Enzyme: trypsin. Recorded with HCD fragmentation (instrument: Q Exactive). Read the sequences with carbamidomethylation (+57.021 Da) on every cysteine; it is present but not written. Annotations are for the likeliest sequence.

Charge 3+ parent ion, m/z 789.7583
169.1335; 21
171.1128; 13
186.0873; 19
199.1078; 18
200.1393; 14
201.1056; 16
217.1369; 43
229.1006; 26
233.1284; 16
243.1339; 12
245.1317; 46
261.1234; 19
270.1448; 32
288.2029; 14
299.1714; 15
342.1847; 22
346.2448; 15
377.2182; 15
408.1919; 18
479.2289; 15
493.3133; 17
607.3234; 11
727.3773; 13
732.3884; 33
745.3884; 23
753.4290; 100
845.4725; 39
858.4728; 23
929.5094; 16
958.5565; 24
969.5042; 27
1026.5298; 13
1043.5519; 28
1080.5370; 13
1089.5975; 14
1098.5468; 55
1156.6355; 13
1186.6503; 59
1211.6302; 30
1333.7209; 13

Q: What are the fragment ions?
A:
- 346.2448: y3 +AKK
- 493.3133: y4 +F
- 753.4290: y6 +PY
- 377.2182: y6(2+)
- 969.5042: y8 +TD
- 1098.5468: y9 +E
- 1211.6302: y10 +I
- 199.1078: b2 +TP
- 270.1448: b3 +A
- 745.3884: b7
- 858.4728: b8 +I
- 929.5094: b9 +A
- 1043.5519: b10 +N
- 1156.6355: b11 +L
- 1080.5370: y9-H2O
- 727.3773: b7-H2O
- 1026.5298: b10-NH3
- 171.1128: a2
- 186.0873: internal-AN
- 200.1393: internal-AK
- 233.1284: internal-PY-CO
- 243.1339: internal-IE
- 261.1234: internal-PY
- 299.1714: internal-AIN
- 408.1919: internal-PYF
- 479.2289: internal-PYFA
- 607.3234: internal-PYFAK

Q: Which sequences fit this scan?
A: TPAINTFIANLIETDPYFAKK (0.99)
Probably co-isolated: IMFPMIISVEEIR, charge 2, m/z 789.43; its peaks: b2 245.1317, y2 288.2029, y6 732.3884, y7 845.4725, y8 958.5565, y9 1089.5975, y10 1186.6503, y11 1333.7209